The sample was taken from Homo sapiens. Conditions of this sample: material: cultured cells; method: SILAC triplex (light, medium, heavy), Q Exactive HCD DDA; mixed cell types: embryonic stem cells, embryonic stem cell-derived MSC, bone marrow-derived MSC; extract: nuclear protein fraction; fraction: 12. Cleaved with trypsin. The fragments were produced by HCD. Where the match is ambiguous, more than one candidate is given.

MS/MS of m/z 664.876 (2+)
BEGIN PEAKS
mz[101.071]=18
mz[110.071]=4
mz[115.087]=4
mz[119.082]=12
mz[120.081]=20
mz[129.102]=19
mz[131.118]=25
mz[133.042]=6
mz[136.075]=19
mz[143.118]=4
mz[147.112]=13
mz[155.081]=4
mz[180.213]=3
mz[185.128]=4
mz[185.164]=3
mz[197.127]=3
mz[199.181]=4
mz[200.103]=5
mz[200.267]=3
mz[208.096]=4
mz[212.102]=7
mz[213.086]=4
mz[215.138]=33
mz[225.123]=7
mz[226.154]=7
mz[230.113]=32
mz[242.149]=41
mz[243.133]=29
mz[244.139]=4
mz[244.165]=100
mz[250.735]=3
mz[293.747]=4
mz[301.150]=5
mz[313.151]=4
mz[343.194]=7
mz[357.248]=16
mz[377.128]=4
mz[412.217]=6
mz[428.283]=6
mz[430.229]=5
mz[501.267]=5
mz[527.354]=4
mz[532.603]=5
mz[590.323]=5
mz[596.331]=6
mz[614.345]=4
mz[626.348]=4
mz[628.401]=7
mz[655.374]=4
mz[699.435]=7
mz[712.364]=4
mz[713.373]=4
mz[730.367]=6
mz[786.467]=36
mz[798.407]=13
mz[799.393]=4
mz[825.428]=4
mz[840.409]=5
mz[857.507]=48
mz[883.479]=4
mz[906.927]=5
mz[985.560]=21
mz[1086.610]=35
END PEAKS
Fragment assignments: {"y1 +K": 147.11, "y2 +P": 244.17, "y3 +I": 357.25, "y4 +A": 428.28, "y5 +V": 527.35, "y6 +T": 628.40, "y7 +A": 699.44, "y8 +S": 786.47, "y9 +A": 857.51, "y10 +Q": 985.56, "y11 +T": 1086.61, "b2 +LQ": 242.15, "b3 +T": 343.19, "y1-H2O": 129.10, "y2-H2O": 226.15, "b2-NH3": 225.12, "precursor-H2O²⁺": 655.37, "int. AI": 185.13, "int. QA": 200.10, "int. QT-H2O": 212.10, "int. QT": 230.11, "int. TQA": 301.15, "Q immonium": 101.07}
Possible sequences: {"LQTQASATVAIPK with an M+1 precursor": "85%"}
Mods: none; Formula: C58H102N16O19; Protein match: Vigilin (HDLBP, Q00341); Measured neutral mass: 1327.737 Da (M+1 peak); Residues whose order the peaks leave open: L1-Q2